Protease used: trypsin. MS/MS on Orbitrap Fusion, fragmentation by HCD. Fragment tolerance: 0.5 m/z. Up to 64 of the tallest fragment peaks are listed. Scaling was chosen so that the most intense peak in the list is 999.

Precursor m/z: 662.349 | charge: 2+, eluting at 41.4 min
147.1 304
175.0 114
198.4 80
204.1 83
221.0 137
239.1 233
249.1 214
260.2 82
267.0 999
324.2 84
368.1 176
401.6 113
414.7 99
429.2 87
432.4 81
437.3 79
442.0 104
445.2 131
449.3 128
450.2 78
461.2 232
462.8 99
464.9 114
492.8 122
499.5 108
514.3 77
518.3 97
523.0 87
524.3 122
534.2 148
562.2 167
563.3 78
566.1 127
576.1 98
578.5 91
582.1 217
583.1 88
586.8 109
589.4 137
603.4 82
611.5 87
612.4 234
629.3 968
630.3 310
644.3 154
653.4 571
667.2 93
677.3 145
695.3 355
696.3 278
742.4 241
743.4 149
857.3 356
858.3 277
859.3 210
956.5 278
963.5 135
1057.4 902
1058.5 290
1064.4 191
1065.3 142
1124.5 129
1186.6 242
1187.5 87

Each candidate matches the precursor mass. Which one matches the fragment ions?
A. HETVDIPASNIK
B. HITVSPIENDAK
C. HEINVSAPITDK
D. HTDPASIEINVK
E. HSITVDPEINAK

Best fit: A
Matched b and y ion counts: 17 for A, 5 for B, 6 for C, 6 for D and 5 for E.

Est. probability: 99%
Explained peaks: 147.1 = y1, 239.1 = a2, 249.1 = b2-H2O, 260.2 = y2, 267.0 = b2, 368.1 = b3, 429.2 = y8++, 461.2 = y4, 514.3 = y5-H2O, 582.1 = b5, 583.1 = b5 isotope, 589.4 = b11++, 629.3 = y6, 630.3 = y6 isotope, 653.4 = precursor-H2O++, 667.2 = a6, 677.3 = b6-H2O, 695.3 = b6, 742.4 = y7, 743.4 = y7 isotope, 857.3 = y8, 956.5 = y9, 1057.4 = y10, 1058.5 = y10 isotope, 1064.4 = b10, 1065.3 = b10 isotope, 1186.6 = y11, 1187.5 = y11 isotope